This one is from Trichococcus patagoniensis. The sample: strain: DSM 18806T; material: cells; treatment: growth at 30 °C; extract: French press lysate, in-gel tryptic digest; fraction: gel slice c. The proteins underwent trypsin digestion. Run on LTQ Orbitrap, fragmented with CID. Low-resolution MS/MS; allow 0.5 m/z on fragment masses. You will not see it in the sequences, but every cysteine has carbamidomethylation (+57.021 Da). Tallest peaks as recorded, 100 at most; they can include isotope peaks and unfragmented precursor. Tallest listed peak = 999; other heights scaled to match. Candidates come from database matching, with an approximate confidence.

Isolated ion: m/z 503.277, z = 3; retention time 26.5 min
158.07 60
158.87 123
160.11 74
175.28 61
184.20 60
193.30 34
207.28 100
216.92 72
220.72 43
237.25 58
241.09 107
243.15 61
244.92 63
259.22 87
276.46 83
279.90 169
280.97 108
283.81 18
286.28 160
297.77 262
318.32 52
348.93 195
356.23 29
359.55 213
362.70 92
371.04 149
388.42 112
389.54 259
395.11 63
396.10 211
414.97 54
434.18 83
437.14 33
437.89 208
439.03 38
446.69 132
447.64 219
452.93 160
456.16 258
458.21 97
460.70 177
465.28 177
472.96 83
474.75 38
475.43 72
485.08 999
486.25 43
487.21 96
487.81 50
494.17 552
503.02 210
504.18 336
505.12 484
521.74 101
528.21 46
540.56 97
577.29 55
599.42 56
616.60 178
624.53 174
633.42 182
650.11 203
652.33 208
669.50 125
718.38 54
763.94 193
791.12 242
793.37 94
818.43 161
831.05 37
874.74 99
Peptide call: KLEAEGYTNIITR
Confidence: 95%
Elemental formula: C66H110N18O22; Intensity explained: 10%; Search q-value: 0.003; Source protein: GDP-L-fucose synthase (fcl, A0A2T5IQ35); Protein positions: 23-35; Organism: Trichococcus patagoniensis; Residues the ladder does not order: K1-E5, G6-Y7, N9-I10
Peak annotations: 389.54 is y3, 359.55 is y6++, 616.60 is y5, 286.28 is b5++, 276.46 is y2, 175.28 is y1, 599.42 is y5-NH3